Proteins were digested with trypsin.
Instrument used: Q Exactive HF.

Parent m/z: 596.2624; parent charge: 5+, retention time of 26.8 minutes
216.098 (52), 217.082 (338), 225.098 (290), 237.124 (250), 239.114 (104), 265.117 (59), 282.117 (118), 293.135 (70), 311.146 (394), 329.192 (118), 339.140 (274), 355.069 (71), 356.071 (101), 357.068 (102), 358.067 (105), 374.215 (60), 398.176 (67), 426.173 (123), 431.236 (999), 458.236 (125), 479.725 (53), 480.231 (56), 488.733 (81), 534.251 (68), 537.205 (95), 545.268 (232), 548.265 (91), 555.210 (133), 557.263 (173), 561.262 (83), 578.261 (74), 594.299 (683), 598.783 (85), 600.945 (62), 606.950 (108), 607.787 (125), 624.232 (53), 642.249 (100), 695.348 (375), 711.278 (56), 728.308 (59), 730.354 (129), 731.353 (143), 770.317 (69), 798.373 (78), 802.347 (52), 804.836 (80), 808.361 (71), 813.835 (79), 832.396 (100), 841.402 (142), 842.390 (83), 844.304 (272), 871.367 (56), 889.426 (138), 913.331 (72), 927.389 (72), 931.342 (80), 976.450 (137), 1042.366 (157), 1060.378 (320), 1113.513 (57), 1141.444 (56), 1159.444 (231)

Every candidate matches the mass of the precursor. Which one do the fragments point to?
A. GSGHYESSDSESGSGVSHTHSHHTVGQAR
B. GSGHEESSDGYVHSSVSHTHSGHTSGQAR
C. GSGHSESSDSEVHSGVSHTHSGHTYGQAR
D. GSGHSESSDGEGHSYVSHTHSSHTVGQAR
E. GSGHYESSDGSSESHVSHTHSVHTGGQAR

C
How many b and y ions match? 3 for A, 4 for B, 26 for C, 8 for D and 3 for E.

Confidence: near certain
Fragment assignments:
374.215	y3+
431.236	y4+
594.299	y5+
695.348	y6+
832.396	y7+
889.426	y8+
976.450	y9+
488.733	y9++
1113.513	y10+
557.263	y10++
607.787	y11++
480.231	y13+++
841.402	y16++
561.262	y16+++
606.950	y17+++
808.361	y23+++
339.140	b4+
426.173	b5+
555.210	b6+
642.249	b7+
844.304	b9+
931.342	b10+
1060.378	b11+
1159.444	b12+
770.317	b16++
813.835	b17++
479.725	y9-H2O++
598.783	y11-H2O++
537.205	b6-H2O+
624.232	b7-H2O+
711.278	b8-H2O+
913.331	b10-H2O+
1042.366	b11-H2O+
1141.444	b12-H2O+
804.836	b17-H2O++
311.146	a4+
398.176	a5+
217.082	int(SE)
225.098	int(HS)
237.124	int(TY-CO)
239.114	int(HT)
265.117	int(TY)
282.117	int(SGH)